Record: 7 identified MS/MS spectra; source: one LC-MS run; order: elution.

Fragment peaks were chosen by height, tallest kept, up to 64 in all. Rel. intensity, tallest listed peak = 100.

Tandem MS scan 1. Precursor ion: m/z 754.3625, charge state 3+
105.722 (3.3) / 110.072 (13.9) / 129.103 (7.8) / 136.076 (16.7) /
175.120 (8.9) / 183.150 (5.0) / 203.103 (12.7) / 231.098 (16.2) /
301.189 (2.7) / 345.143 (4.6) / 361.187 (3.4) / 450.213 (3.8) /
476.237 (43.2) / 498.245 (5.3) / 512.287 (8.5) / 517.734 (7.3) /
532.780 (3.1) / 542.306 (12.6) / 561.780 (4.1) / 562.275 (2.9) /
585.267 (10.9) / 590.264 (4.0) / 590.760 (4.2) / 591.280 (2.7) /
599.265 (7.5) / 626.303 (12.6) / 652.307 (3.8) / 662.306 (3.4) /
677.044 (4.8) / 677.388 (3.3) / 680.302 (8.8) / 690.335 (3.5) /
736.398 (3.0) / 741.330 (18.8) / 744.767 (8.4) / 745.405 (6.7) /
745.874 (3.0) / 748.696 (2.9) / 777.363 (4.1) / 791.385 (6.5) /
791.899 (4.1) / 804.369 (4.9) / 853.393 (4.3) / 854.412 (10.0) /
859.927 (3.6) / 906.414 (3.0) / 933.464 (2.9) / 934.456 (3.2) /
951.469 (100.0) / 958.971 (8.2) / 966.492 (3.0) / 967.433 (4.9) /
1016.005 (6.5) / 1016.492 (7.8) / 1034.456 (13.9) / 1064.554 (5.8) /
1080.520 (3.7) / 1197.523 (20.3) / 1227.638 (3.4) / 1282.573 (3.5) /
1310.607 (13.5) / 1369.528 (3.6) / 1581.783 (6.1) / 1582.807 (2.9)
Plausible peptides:
1) TENPTHPEQYLPIDQHADR | confident, 99%
PTMs: none
Calculated mass: 2260.0509 Da
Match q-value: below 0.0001
From protein: DNA-binding protein, putative (DVU_0682, Q72E96)
Peak labels: {"175.120": "y1", "361.187": "y3", "498.245": "y4", "626.303": "y5", "741.330": "y6", "854.412": "y7", "951.469": "y8", "476.237": "y8(2+)", "1064.554": "y9", "532.780": "y9(2+)", "1581.783": "y13", "791.385": "y13(2+)", "859.927": "y14(2+)", "958.971": "y16(2+)", "1080.520": "y18(2+)", "231.098": "b2", "345.143": "b3", "680.302": "b6", "777.363": "b7", "1034.456": "b9", "517.734": "b9(2+)", "1197.523": "b10", "599.265": "b10(2+)", "1310.607": "b11", "933.464": "y8-H2O", "590.264": "b10-H2O(2+)", "203.103": "a2", "652.307": "a6", "450.213": "int. NPTH", "110.072": "immonium H", "136.076": "immonium Y", "590.760": "b10-H2O(2+) isotope"}

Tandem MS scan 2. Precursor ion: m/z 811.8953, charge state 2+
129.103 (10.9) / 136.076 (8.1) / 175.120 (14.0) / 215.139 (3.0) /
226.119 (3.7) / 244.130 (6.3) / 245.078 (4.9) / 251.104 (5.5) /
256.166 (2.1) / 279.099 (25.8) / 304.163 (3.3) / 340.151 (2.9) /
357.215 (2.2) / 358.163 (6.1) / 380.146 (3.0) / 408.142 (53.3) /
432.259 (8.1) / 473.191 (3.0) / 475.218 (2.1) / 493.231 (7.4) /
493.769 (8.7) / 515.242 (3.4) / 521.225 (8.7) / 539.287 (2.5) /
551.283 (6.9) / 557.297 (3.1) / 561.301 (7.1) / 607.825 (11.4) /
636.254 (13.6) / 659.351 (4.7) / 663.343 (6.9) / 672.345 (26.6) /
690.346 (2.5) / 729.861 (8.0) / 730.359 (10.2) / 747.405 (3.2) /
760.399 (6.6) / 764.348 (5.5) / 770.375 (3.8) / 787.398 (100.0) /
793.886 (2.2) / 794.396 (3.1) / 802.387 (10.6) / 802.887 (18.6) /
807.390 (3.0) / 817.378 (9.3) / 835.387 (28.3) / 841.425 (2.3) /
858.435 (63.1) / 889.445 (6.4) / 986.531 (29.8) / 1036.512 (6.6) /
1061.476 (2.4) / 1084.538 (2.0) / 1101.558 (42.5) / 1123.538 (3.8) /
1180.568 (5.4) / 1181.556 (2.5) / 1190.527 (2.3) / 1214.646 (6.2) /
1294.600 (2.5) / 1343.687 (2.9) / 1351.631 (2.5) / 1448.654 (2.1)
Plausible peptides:
1) LSAGNGSFETGANIER | fairly confident, 90%
PTMs: none
Calculated mass: 1621.7696 Da
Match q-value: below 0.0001
From protein: Peptidase, S24 family (DVU_2686, Q728B8)
Peak labels: {"175.120": "y1", "304.163": "y2", "659.351": "y6", "760.399": "y7", "889.445": "y8", "1036.512": "y9", "1123.538": "y10", "1180.568": "y11", "1294.600": "y12", "1351.631": "y13", "802.887": "parent-H2O(2+)"}

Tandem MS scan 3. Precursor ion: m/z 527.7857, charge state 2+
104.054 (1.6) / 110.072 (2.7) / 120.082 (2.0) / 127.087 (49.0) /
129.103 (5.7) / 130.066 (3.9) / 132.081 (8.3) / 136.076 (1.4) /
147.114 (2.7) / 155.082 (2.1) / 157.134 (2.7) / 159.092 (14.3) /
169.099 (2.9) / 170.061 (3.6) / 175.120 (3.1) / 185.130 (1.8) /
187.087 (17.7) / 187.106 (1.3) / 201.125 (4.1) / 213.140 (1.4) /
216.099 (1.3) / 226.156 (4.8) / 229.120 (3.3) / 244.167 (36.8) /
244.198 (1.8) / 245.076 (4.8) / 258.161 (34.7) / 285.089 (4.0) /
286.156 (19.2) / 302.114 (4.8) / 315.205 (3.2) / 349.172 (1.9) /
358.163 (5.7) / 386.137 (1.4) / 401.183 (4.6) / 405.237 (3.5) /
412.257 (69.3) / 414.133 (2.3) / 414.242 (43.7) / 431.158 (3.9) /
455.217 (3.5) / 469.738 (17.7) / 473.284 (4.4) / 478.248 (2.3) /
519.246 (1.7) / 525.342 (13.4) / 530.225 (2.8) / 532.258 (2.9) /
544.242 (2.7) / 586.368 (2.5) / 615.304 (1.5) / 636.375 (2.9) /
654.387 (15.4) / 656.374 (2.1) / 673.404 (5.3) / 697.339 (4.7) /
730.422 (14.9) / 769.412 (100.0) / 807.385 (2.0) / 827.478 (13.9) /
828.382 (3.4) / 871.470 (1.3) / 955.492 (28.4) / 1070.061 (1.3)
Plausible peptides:
1) VWDEIPAPK | confident, 99%
PTMs: none
Calculated mass: 1053.5495 Da
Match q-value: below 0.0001
From protein: Hydrogenase, CooL subunit, putative (DVU_2288, Q729R1)
Peak labels: {"147.114": "y1", "244.167": "y2", "315.205": "y3", "412.257": "y4", "525.342": "y5", "654.387": "y6", "769.412": "y7", "955.492": "y8", "478.248": "y8(2+)", "286.156": "b2", "401.183": "b3", "530.225": "b4", "129.103": "y1-H2O", "226.156": "y2-H2O", "636.375": "y6-H2O", "469.738": "y8-NH3(2+)", "258.161": "a2", "169.099": "int. PA", "245.076": "int. DE", "302.114": "int. WD", "358.163": "int. DEI", "431.158": "int. WDE", "455.217": "int. DEIP", "544.242": "int. WDEI", "159.092": "immonium W"}

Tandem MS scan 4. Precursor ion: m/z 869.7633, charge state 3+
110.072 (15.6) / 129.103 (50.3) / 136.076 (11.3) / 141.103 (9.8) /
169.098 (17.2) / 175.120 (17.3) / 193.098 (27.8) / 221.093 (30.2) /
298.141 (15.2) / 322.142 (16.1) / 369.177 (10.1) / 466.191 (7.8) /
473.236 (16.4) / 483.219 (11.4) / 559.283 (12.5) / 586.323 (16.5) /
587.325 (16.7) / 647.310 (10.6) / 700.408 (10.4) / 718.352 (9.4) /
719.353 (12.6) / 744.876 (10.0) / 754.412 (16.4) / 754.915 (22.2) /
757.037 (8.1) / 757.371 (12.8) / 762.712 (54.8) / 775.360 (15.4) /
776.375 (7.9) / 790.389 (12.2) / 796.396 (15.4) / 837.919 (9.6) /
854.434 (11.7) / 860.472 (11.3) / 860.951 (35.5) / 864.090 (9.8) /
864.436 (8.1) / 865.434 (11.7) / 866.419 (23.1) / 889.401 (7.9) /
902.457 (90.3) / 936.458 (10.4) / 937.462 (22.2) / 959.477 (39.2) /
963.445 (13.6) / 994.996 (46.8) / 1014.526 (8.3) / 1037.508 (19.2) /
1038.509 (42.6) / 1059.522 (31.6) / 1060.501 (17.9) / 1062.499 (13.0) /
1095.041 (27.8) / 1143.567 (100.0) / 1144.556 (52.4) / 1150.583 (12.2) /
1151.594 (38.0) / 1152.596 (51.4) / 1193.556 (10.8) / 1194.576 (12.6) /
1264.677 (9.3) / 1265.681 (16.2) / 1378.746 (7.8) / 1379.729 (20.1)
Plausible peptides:
1) GYTPAEANPAFFHGVGRFEPETGR | fairly confident, 90%
PTMs: none
Calculated mass: 2606.2302 Da
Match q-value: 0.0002
From protein: 1-deoxy-D-xylulose-5-phosphate synthase (dxs, Q72CD3)
Peak labels: {"175.120": "y1", "559.283": "y5", "744.876": "y13(2+)", "902.457": "y16(2+)", "959.477": "y17(2+)", "994.996": "y18(2+)", "1059.522": "y19(2+)", "1095.041": "y20(2+)", "1143.567": "y21(2+)", "762.712": "y21(3+)", "796.396": "y22(3+)", "221.093": "b2", "322.142": "b3", "193.098": "a2", "298.141": "int. PAE", "369.177": "int. PAEA", "483.219": "int. PAEAN", "110.072": "immonium H", "136.076": "immonium Y"}

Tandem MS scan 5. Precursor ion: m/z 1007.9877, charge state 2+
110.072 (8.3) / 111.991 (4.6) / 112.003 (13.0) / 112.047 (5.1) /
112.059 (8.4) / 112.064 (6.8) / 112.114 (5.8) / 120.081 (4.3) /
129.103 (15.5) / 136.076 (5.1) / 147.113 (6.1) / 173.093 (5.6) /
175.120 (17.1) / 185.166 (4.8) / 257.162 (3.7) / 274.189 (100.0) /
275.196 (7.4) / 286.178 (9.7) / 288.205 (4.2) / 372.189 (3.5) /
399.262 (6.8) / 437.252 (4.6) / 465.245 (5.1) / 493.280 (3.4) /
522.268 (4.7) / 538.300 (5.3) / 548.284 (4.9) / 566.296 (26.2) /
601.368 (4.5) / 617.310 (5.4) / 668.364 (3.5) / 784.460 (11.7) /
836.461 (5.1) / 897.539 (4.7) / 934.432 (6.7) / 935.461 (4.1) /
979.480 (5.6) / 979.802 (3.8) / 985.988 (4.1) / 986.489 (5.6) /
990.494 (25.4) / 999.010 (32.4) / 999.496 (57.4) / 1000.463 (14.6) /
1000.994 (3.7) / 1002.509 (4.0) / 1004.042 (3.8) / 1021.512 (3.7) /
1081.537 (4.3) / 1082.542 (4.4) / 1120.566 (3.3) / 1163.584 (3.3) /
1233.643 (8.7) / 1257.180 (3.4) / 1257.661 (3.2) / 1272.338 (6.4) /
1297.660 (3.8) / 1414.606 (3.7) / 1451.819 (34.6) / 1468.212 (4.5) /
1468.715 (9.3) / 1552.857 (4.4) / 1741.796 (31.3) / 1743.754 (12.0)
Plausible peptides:
1) RTSELMSEYGMEVIDVR | fairly confident, 90%
PTMs: none
Calculated mass: 2013.9500 Da
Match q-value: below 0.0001
From protein: Protein HflC (DVU_0683, Q72E95)
Peak labels: {"175.120": "y1", "274.189": "y2", "601.368": "y5", "1081.537": "y9", "934.432": "b8", "1414.606": "b12", "1741.796": "b15", "257.162": "y2-NH3", "372.189": "y3-NH3", "136.076": "immonium Y", "1082.542": "y9 isotope"}

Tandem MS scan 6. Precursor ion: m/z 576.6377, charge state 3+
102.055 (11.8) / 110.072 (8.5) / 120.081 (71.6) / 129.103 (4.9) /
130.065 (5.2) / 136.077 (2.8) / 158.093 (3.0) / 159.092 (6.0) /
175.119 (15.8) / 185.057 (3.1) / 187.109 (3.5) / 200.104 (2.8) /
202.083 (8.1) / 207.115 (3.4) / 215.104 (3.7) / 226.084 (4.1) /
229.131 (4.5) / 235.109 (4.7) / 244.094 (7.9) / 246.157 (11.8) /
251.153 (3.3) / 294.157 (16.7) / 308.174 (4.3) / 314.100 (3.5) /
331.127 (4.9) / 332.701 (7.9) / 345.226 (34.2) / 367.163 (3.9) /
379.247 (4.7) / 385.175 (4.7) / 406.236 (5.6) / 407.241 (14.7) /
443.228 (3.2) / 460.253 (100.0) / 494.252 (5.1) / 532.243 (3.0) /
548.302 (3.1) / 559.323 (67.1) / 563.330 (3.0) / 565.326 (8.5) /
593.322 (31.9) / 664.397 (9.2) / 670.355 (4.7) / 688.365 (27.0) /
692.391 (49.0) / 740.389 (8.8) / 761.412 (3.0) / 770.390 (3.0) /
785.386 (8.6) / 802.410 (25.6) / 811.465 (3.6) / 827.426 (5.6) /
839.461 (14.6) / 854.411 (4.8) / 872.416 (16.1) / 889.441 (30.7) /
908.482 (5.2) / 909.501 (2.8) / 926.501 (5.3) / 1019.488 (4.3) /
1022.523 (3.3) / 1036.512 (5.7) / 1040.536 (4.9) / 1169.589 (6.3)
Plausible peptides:
1) VGHLWVFSNEVDVAR | confident, 99%
PTMs: none
Calculated mass: 1726.8791 Da
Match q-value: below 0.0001
From protein: Uncharacterized protein (DVU_0495, Q72ES4)
Peak labels: {"175.119": "y1", "246.157": "y2", "345.226": "y3", "460.253": "y4", "559.323": "y5", "688.365": "y6", "802.410": "y7", "889.441": "y8", "1036.512": "y9", "294.157": "b3", "407.241": "b4", "593.322": "b5", "692.391": "b6", "839.461": "b7", "926.501": "b8", "1040.536": "b9", "1169.589": "b10", "158.093": "y1-NH3", "229.131": "y2-NH3", "443.228": "y4-NH3", "670.355": "y6-H2O", "785.386": "y7-NH3", "872.416": "y8-NH3", "1019.488": "y9-NH3", "908.482": "b8-H2O", "1022.523": "b9-H2O", "129.103": "a2", "379.247": "a4", "565.326": "a5", "664.397": "a6", "811.465": "a7", "187.109": "int. VD-CO", "202.083": "int. SN", "207.115": "int. FS-CO", "215.104": "int. VD", "226.084": "int. NE-H2O", "235.109": "int. FS", "244.094": "int. NE", "251.153": "int. HL", "308.174": "int. GHL", "331.127": "int. SNE", "494.252": "int. GHLW", "102.055": "immonium E", "110.072": "immonium H", "120.081": "immonium F", "159.092": "immonium W"}

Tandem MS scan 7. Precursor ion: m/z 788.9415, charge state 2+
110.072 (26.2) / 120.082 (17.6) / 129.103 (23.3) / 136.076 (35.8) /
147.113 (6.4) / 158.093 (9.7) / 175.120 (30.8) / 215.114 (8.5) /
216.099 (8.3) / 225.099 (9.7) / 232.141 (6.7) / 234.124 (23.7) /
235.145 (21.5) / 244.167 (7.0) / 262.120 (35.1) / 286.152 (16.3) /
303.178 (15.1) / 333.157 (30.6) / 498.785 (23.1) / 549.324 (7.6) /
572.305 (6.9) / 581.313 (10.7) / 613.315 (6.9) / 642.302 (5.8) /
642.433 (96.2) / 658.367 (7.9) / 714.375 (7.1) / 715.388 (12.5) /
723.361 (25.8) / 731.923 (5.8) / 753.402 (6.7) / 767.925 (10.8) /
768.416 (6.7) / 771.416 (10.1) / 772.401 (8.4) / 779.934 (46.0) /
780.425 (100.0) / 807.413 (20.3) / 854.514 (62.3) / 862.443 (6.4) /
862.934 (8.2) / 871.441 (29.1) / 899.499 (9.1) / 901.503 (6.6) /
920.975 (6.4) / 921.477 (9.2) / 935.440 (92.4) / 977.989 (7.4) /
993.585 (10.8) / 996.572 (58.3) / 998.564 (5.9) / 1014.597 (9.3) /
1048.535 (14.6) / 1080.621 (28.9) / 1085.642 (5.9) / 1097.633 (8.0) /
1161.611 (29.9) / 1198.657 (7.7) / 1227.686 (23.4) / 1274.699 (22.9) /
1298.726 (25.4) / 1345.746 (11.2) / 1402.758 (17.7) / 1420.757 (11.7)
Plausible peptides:
1) NFAFSRPDLLIAGR | confident, 99%
PTMs: none
Calculated mass: 1575.8522 Da
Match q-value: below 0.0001
From protein: Glutamine synthetase, type III (glnN, Q72CM5)
Peak labels: {"175.120": "y1", "232.141": "y2", "303.178": "y3", "642.433": "y6", "854.514": "y8", "1097.633": "y10", "549.324": "y10(2+)", "731.923": "y13(2+)", "262.120": "b2", "333.157": "b3", "723.361": "b6", "935.440": "b8", "1048.535": "b9", "1161.611": "b10", "581.313": "b10(2+)", "1274.699": "b11", "1345.746": "b12", "1402.758": "b13", "158.093": "y1-NH3", "215.114": "y2-NH3", "286.152": "y3-NH3", "993.585": "y9-NH3", "1080.621": "y10-NH3", "1227.686": "y11-NH3", "1298.726": "y12-NH3", "572.305": "b10-H2O(2+)", "234.124": "a2", "779.934": "parent-H2O(2+)", "780.425": "parent-NH3(2+)", "120.082": "immonium F"}
Looks chimeric with: HSQFISFPIRVDGEQVNTTPALWREPK/4 at m/z 788.92, with y1 147.113, b2 225.099, y2 244.167, b5 613.315, y5 715.388, y8 996.572, y10 1198.657

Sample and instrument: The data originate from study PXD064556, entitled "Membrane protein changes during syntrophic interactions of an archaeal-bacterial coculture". Species in the dataset: Nitratidesulfovibrio vulgaris str. Hildenborough and Methanococcus maripaludis S2. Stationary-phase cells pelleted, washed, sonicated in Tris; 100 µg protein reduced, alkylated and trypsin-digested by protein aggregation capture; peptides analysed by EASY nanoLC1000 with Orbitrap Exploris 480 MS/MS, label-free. Sample details: material: whole cells; medium: CCMA medium, anaerobic, 37 °C; time: stationary phase. For digestion, trypsin was used. MS/MS on Orbitrap Exploris 480, fragmentation by HCD.